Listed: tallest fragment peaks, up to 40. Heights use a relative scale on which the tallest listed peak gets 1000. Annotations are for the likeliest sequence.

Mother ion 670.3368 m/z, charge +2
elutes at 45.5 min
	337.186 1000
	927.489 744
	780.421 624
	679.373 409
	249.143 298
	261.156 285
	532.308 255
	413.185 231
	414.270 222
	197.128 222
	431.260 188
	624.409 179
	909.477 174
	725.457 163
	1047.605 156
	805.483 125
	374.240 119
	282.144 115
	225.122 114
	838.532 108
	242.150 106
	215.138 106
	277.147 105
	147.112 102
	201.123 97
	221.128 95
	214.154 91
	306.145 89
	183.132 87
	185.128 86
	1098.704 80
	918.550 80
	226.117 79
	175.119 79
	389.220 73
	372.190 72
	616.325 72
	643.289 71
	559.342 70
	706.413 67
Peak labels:
147.112	y1
197.128	a2
225.122	b2
261.156	y2
282.144	b3
306.145	FTG internal
374.240	y3
413.185	b4
431.260	y4
532.308	y5
643.289	b6-H2O
679.373	y6
780.421	y7
909.477	y8-H2O
927.489	y8
Call: (pyro)-QIGMFTFTGLNK
How sure: very strong
Other possibilities: n/a
Modified residues: cyclisation to pyroglutamate on the N-terminus
Precursor mass error: -3.9 ppm
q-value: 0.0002
Measured neutral mass: 1338.659 Da
Order not shown by the fragments: Q1-I2
Probable second peptide in the scan: QLFLLTPLPLGK (2+), giving b2 242.150, b3 389.220, y4 414.270, y6 624.409, y7 725.457, y8 838.532

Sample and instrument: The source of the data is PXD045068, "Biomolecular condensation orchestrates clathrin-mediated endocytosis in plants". Origin (species): Arabidopsis thaliana. The study asks how the disordered TPLATE complex subunits AtEH1 and AtEH2 drive biomolecular condensation during clathrin-mediated endocytosis in plants. Proximity labelling with AtEH1 fused to TurboID in Arabidopsis cell suspension cultures identified proximal proteins, compared against a large set of TurboID experiments with unrelated baits. The sample: strain: PSB-D; material: cell suspension culture. Enzymatic digestion was performed using trypsin. Mass spectrometer used: Q Exactive.